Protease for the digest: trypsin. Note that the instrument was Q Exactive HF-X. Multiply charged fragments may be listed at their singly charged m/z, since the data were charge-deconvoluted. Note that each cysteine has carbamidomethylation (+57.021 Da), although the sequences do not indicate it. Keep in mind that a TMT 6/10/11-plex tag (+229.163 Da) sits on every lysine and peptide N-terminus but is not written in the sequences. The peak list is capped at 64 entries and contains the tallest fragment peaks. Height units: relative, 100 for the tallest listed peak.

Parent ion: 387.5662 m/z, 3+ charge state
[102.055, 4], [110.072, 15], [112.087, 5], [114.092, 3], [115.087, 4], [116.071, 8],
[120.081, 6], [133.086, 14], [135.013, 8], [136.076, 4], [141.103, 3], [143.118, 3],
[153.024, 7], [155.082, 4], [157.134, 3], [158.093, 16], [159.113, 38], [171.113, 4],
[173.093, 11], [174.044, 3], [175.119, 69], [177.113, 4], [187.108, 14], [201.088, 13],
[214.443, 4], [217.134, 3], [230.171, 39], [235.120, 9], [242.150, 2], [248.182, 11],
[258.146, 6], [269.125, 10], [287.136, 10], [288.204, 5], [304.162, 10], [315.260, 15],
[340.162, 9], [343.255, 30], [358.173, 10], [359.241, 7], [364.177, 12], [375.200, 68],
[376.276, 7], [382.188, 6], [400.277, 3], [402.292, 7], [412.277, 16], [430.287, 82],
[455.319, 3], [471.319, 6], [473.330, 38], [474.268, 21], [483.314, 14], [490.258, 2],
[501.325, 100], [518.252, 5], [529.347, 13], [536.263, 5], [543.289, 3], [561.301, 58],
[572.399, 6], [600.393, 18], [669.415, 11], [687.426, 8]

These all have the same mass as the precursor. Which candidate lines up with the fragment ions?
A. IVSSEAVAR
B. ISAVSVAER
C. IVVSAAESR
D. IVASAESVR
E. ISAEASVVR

Choose B, ISAVSVAER.

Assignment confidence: secure, 99%
Peak annotations:
m/z 102.055: imm(E)
m/z 112.087: imm(R-17)
m/z 143.118: internal AV-28
m/z 158.093: y1-17
m/z 159.113: internal VS-28
m/z 171.113: internal AV
m/z 173.093: internal AE-28
m/z 175.119: y1
m/z 187.108: internal VS
m/z 201.088: internal AE
m/z 230.171: whole tag
m/z 258.146: internal SAV
m/z 287.136: y2-17
m/z 304.162: y2
m/z 315.260: a1
m/z 343.255: b1
m/z 358.173: y3-17
m/z 375.200: y3
m/z 402.292: a2
m/z 412.277: b2-18
m/z 430.287: b2
m/z 473.330: a3
m/z 474.268: y4
m/z 483.314: b3-18
m/z 501.325: b3
m/z 543.289: y5-18
m/z 561.301: y5
m/z 572.399: a4
m/z 600.393: b4
m/z 669.415: b5-18
m/z 687.426: b5